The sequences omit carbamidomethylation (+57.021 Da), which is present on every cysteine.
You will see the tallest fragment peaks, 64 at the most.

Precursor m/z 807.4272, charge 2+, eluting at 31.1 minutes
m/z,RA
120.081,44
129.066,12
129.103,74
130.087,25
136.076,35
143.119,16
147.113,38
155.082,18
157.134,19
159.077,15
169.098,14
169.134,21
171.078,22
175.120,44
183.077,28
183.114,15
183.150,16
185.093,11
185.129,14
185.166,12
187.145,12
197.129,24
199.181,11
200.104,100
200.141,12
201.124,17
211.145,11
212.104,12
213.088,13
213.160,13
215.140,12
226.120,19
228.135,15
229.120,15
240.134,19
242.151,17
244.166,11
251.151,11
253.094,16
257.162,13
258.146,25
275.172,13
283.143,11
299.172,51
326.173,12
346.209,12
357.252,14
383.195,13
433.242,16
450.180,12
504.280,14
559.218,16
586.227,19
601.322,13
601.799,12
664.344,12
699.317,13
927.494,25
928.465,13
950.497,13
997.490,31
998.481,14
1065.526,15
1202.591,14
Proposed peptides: {"AQVIHDAFDLASAQK": "99%"}
Mods: none; Explained intensity: 41%; Backbone bonds with an ion: 10 of 14; Precursor neutral mass: 1612.840 Da
Annotated peaks: {"y1 +K": 147.113, "y2 +Q": 275.172, "y3 +A": 346.209, "y4 +S": 433.242, "y5 +A": 504.280, "y9": 950.497, "y10 +D": 1065.526, "y11 +H": 1202.591, "y11++": 601.799, "b2 +AQ": 200.104, "b3 +V": 299.172, "b6 +IHD": 664.344, "y1-H2O": 129.103, "y1-NH3": 130.087, "y2-H2O": 257.162, "y2-NH3": 258.146, "b2-NH3": 183.077, "F immonium": 120.081}

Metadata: The study's record names Rattus norvegicus and Cavia porcellus. Sample details: run type: fraction series; material: cochlea (whole tissue); health: healthy; extract: SDS-PAGE in-gel trypsin digest; fraction: gel slice 2. Proteolytic enzyme: trypsin. Instrument and fragmentation method: Q Exactive, HCD.